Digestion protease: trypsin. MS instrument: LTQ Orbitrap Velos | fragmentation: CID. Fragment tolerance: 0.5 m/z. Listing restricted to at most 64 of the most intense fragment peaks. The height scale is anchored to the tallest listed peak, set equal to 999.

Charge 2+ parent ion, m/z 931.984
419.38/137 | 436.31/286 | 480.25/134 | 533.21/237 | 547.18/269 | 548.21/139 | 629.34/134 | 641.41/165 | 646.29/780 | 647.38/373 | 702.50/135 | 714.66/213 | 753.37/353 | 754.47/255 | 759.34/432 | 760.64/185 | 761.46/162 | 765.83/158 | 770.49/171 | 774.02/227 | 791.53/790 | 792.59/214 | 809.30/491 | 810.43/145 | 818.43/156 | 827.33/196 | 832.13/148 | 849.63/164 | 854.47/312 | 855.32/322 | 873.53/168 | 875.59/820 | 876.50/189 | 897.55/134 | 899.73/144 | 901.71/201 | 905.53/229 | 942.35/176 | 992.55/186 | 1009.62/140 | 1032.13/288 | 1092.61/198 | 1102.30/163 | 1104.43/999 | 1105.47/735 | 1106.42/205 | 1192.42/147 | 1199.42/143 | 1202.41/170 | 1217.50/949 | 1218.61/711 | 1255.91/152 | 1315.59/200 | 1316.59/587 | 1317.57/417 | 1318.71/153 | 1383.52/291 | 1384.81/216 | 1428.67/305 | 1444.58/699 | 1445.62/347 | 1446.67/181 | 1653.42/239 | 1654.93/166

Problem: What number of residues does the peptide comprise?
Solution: 18 residues in total.

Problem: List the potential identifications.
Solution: IPAHQVLYSTSGENASGK[Label:2H(4)]
Reliability: very strong

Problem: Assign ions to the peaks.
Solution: 1104.43 y(11), 1217.50 y(12), 875.59 y(17)^2, 791.53 y(15)^2, 646.29 b(6), 1105.47 y(11) isotope, 1218.61 y(12) isotope, 1444.58 y(14), 1316.59 y(13), 759.34 b(7), 1317.57 y(13) isotope, 647.38 b(6) isotope, 753.37 y(8), 1445.62 y(14) isotope, 854.47 y(9), 1383.52 b(13), 547.18 b(5), 905.53 b(8)-NH3, 480.25 y(5), 629.34 b(6)-NH3

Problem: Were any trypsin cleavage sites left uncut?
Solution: No, none.